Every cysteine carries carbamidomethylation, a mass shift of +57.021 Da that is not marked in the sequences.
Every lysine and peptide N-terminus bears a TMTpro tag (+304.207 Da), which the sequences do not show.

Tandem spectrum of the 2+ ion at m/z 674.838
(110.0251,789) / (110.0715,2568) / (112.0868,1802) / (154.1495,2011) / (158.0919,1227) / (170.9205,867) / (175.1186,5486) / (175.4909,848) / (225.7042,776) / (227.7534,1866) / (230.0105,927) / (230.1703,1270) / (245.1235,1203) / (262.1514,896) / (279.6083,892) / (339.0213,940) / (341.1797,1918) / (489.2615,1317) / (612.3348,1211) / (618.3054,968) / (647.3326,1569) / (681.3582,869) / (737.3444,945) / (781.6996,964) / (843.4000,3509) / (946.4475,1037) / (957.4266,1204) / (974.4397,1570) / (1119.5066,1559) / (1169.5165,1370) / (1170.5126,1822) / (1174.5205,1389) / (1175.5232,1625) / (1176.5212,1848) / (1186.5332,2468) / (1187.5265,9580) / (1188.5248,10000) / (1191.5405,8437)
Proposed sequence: SGYCAMISR
Estimated probability: 99%
Mods: only the fixed ones | Molecular formula: C50[13C]7H94N14[15N]2O17S2 | Cleavages seen: 6 of 8 | Protein match: Complex I intermediate-associated protein 30, mitochondrial (NDUFAF1, Q9Y375) | Position in protein: 180-188 | Neutral mass: 1347.661 Da
Interpreted peaks:
Imm-R-NH3: 112.0868
y1-NH3: 158.0919
y1: 175.1186
y2-NH3: 245.1235
y2: 262.1514
b3: 612.3348
y6: 737.3444
b5: 843.4000
a6: 946.4475
y8: 957.4266
b6: 974.4397

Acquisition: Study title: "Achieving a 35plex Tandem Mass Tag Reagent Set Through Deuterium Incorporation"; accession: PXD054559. organism=Homo sapiens. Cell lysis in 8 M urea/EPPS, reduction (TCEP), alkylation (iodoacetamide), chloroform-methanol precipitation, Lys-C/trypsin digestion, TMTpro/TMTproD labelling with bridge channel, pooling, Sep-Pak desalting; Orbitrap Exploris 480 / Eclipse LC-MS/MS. Experimental condition: material: cells. Digestion protease: trypsin. The method of fragmentation was HCD.